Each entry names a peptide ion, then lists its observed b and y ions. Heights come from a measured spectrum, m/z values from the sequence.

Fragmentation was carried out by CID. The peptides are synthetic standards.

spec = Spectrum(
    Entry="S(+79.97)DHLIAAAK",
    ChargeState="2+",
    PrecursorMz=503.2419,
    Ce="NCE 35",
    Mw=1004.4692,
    mzs=[147.113, 180.616, 218.150, 289.187, 360.224, 362.229, 394.671, 420.091, 430.189, 473.308, 533.176, 586.392, 646.260, 717.297, 723.451, 788.334, 859.371],
    intensities=[40, 30, 40, 70, 190, 999, 30, 539, 30, 340, 90, 390, 80, 80, 20, 100, 100],
    ann=["y1", "y4^2+", "y2", "y3", "y4", "y7^2+", "b7^2+", "b3", "b8^2+", "y5", "b4", "y6", "b5", "b6", "y7", "b7", "b8"]
)

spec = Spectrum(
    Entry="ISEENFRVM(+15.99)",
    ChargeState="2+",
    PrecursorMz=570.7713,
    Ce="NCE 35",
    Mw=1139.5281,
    mzs=[166.053, 201.123, 265.122, 330.166, 341.671, 421.223, 459.209, 470.713, 488.248, 514.229, 682.334, 720.320, 811.377, 876.421, 940.419, 975.489, 1027.451],
    intensities=[80, 180, 410, 40, 20, 999, 220, 330, 30, 509, 719, 160, 619, 480, 699, 440, 370],
    ann=["y1", "b2", "y2", "b3", "y5^2+", "y3", "b4", "y7^2+", "b8^2+", "y8^2+", "y5", "b6", "y6", "b7", "y7", "b8", "y8"]
)

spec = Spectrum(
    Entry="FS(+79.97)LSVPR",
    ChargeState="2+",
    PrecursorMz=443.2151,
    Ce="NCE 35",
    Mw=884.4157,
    mzs=[175.119, 229.640, 272.172, 286.182, 315.074, 369.681, 371.240, 428.158, 458.272, 515.190, 571.356, 614.259, 711.311, 738.355],
    intensities=[60, 10, 999, 60, 300, 20, 320, 90, 819, 60, 549, 40, 10, 100],
    ann=["y1", "y4^2+", "y2", "y5^2+", "b2", "y6^2+", "y3", "b3", "y4", "b4", "y5", "b5", "b6", "y6"]
)

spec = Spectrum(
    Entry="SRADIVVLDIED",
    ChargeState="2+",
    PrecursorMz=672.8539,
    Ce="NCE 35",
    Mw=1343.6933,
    mzs=[263.087, 371.216, 376.171, 427.758, 430.204, 485.272, 491.198, 541.814, 543.289, 604.282, 606.335, 629.338, 642.357, 703.351, 741.425, 802.419, 854.509, 969.536, 1082.620],
    intensities=[151, 30, 91, 15, 30, 166, 272, 500, 227, 500, 999, 91, 409, 257, 590, 91, 787, 484, 530],
    ann=["y2", "b7^2+", "y3", "b8^2+", "b4", "b9^2+", "y4", "b10^2+", "b5", "y5", "b11^2+", "y11^2+", "b6", "y6", "b7", "y7", "b8", "b9", "b10"]
)

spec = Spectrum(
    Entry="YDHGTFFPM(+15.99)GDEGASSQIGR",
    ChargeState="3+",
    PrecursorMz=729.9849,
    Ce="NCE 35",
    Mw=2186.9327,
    mzs=[232.140, 345.224, 416.156, 452.728, 473.178, 483.211, 510.241, 538.752, 556.729, 560.315, 574.226, 585.240, 612.270, 642.753, 647.347, 660.796, 707.274, 718.384, 721.294, 735.785, 771.304, 775.406, 807.865, 814.820, 858.336, 868.362, 886.899, 904.448, 922.365, 955.429, 965.415, 978.907, 1007.418, 1019.475, 1076.497, 1112.451, 1223.532, 1284.499],
    intensities=[50, 70, 10, 20, 80, 60, 10, 30, 90, 170, 30, 40, 20, 170, 380, 999, 380, 360, 320, 20, 300, 340, 30, 210, 100, 549, 30, 130, 120, 20, 20, 180, 30, 30, 130, 50, 10, 10],
    ann=["y2", "y3", "b3", "y9^2+", "b4", "b8^2+", "y10^2+", "y11^2+", "b9^2+", "y5", "b5", "b10^2+", "y12^2+", "b11^2+", "y6", "y13^2+", "b12^2+", "y7", "b6", "b13^2+", "b14^2+", "y8", "y15^2+", "b15^2+", "b16^2+", "b7", "y17^2+", "y9", "b17^2+", "y18^2+", "b8", "b18^2+", "b19^2+", "y10", "y11", "b9", "y12", "b11"]
)

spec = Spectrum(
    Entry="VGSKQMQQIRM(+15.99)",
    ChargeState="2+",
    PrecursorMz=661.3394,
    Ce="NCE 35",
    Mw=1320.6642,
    mzs=[322.154, 372.224, 435.238, 500.283, 539.778, 563.297, 578.816, 583.294, 611.805, 631.323, 691.356, 759.382, 822.396, 887.440, 950.455, 1000.524],
    intensities=[333, 67, 200, 333, 400, 333, 932, 466, 666, 266, 400, 333, 733, 333, 999, 400],
    ann=["y2", "b4", "y3", "b5", "y8^2+", "y4", "b10^2+", "y9^2+", "y10^2+", "b6", "y5", "b7", "y6", "b8", "y7", "b9"]
)

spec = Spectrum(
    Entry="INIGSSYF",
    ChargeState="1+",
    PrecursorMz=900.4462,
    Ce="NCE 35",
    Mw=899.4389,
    mzs=[329.150, 341.218, 398.240, 416.182, 485.272, 503.214, 560.235, 572.304, 673.319, 735.367, 787.362],
    intensities=[53, 26, 79, 13, 118, 39, 184, 158, 999, 973, 118],
    ann=["y2", "b3", "b4", "y3", "b5", "y4", "y5", "b6", "y6", "b7", "y7"]
)

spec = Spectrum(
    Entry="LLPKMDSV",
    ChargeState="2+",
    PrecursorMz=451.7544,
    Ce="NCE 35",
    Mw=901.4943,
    mzs=[227.175, 338.670, 393.215, 676.333, 785.423],
    intensities=[360, 370, 20, 999, 20],
    ann=["b2", "y6^2+", "b7^2+", "y6", "b7"]
)

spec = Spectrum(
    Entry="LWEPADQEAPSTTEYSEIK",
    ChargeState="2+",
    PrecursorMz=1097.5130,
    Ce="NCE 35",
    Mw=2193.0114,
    mzs=[429.213, 476.271, 639.335, 712.330, 741.852, 768.377, 840.389, 869.425, 883.410, 947.931, 969.431, 970.473, 1040.468, 1057.505, 1154.558, 1225.595, 1325.601, 1354.637, 1426.649, 1482.696, 1555.691, 1597.723, 1668.760, 1718.754, 1765.813, 1894.855, 1934.829],
    intensities=[20, 20, 40, 30, 10, 30, 30, 40, 999, 150, 90, 30, 280, 30, 859, 320, 10, 140, 10, 110, 20, 60, 10, 20, 230, 20, 20],
    ann=["b3", "y4", "y5", "b6", "y13^2+", "y6", "b7", "y7", "y16^2+", "y17^2+", "b8", "y8", "b9", "y9", "y10", "y11", "b12", "y12", "b13", "y13", "b14", "y14", "y15", "b15", "y16", "y17", "b17"]
)

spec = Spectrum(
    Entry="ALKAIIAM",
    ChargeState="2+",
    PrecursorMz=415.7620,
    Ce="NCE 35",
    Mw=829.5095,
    mzs=[150.058, 185.128, 221.095, 249.176, 313.223, 323.701, 334.180, 341.237, 380.243, 384.261, 447.264, 497.345, 518.301, 610.429, 646.396, 681.466],
    intensities=[480, 180, 400, 30, 60, 20, 300, 340, 40, 120, 20, 430, 130, 679, 460, 999],
    ann=["y1", "b2", "y2", "b5^2+", "b3", "y6^2+", "y3", "b7^2+", "y7^2+", "b4", "y4", "b5", "y5", "b6", "y6", "b7"]
)